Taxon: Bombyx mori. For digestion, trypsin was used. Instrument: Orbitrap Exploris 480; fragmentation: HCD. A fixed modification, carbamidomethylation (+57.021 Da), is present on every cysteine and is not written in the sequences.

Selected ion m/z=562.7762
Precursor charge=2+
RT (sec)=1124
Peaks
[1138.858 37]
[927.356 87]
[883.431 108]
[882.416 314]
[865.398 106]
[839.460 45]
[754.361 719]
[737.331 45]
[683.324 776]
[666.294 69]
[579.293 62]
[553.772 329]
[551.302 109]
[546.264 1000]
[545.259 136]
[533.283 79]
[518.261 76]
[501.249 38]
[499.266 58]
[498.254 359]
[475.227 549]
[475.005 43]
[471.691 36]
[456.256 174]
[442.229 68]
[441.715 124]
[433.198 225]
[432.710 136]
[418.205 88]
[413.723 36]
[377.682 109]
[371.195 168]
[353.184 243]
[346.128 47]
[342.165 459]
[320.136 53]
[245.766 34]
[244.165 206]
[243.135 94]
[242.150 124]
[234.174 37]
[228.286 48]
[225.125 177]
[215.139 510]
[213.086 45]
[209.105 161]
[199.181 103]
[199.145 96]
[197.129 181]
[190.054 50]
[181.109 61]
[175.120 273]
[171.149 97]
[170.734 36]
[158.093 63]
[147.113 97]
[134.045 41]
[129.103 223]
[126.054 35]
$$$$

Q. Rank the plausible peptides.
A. ELQAHAGGGER [99%]

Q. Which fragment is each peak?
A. 158.093 -> y1-NH3 | 175.120 -> y1 | 181.109 -> int. AH-CO | 209.105 -> int. AH | 215.139 -> a2 | 225.125 -> b2-H2O | 242.150 -> int. LQ | 243.135 -> b2 | 342.165 -> y7^2+ | 353.184 -> b3-H2O | 371.195 -> b3 | 377.682 -> y8^2+ | 418.205 -> y4 | 432.710 -> y9-H2O^2+ | 433.198 -> y9-NH3^2+ | 441.715 -> y9^2+ | 442.229 -> b4 | 475.227 -> y5 | 498.254 -> y10^2+ | 546.264 -> y6 | 553.772 -> precursor-H2O^2+ | 579.293 -> b5 | 666.294 -> y7-NH3 | 683.324 -> y7 | 737.331 -> y8-NH3 | 754.361 -> y8 | 865.398 -> y9-NH3 | 882.416 -> y9

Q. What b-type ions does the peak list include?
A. b2, b3, b4 and b5.

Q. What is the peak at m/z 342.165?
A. m/z 342.165, ion y7^2+, the last 7 residues (HAGGGER), charge 2+.